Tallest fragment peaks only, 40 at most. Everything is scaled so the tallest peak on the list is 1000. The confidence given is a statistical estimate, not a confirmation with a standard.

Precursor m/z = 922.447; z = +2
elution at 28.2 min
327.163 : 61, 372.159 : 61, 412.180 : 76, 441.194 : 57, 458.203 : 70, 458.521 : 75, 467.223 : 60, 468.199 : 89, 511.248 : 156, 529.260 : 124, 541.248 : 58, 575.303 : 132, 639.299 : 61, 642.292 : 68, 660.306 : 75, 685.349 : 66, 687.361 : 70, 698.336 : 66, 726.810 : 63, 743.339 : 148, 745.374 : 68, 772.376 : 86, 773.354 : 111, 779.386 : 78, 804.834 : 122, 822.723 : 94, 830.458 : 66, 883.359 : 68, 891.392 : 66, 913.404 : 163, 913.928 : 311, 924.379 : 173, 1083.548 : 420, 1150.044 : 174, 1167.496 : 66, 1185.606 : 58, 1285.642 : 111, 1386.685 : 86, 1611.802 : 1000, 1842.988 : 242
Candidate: MTPQTTTPLTPDDAAQR (good, 90%)
Bonds covered: 5 of 16 | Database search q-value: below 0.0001 | Protein's organism: Caulobacter vibrioides | Residues whose order the peaks leave open: M1-T2, P3-Q4, P8-R17
Labelled peaks:
458.203  b4
529.260  int. PQTTT
541.248  b5-H2O
639.299  int. PLTPDD
642.292  b6-H2O
660.306  b6
743.339  b7-H2O
913.928  precursor-NH3(2+)
1083.548  y10
1285.642  y12
1386.685  y13
1611.802  y15

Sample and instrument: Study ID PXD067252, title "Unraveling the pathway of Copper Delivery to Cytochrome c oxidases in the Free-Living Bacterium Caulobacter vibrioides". Sample: Caulobacter vibrioides NA1000. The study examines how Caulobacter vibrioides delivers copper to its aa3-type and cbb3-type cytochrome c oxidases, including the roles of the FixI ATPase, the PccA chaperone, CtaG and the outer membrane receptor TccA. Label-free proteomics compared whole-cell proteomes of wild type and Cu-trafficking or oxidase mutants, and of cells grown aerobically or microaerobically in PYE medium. Recorded for this sample: strain: NA1000; material: whole cells. Digestion enzyme: trypsin. Data were collected on timsTOF Pro.